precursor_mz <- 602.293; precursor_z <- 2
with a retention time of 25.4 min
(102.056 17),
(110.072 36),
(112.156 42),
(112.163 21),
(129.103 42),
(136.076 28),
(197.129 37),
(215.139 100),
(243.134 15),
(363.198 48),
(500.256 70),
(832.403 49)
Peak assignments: {"y3+": 363.198, "y4+": 500.256, "y7+": 832.403, "b2+": 243.134, "a1+": 102.056, "a2+": 215.139, "immonium H": 110.072}
Putative peptide: EIENAFHSTR - 90%
Molecular formula: C51H78N16O18 | Explained intensity: 66% | Cleavages seen: 4 of 9 | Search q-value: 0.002 | Neutral mass: 1202.571 Da | Order not fixed by the main ion series: E1-I2, N4-F6, S8-R10

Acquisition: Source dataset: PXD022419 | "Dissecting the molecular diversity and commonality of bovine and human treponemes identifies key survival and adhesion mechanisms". Experimental condition: organism: Treponema pedis; material: cell pellet. Digested with trypsin. Acquisition was done on Q Exactive.